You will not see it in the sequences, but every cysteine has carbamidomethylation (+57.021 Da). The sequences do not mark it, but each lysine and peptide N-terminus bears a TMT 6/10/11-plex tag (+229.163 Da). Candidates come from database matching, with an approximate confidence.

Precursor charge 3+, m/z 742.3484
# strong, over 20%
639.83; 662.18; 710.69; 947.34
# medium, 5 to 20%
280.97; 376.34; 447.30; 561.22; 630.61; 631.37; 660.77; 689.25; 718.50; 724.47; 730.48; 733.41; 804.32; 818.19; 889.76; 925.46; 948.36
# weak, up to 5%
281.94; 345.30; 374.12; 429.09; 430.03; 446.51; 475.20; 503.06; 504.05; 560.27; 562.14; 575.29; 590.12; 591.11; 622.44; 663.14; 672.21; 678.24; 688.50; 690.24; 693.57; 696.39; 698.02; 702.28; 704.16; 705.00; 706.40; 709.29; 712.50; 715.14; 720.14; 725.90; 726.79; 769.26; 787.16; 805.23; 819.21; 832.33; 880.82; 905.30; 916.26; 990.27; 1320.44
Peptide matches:
- SEENEEPM[Oxidation]ETDQNAK [99%]
Mods: oxidation on M8; Precursor mass error: +1.2 ppm; Bond coverage: 8 of 14; Residues whose order the peaks leave open: S1-E3, N4-E5, P7-E9, D11-Q12
Annotated peaks: 376.34 (y1), 447.30 (y2), 561.22 (y3), 562.14 (y3 iso1), 575.29 (b3), 639.83 (y9++), 660.77 (b9++), 702.28 (b10-H2O++), 804.32 (y5), 805.23 (y5 iso1), 818.19 (b5), 819.21 (b5 iso1), 889.76 (b13++), 905.30 (y6), 925.46 (b14++), 947.34 (b6), 948.36 (b6 iso1), 1320.44 (b9)

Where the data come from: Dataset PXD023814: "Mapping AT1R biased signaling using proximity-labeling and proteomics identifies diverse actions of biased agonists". Sample origin: Homo sapiens. Digestion: trypsin. Ion dissociation was performed by CID. Expect fragment mass errors of up to 0.5 m/z.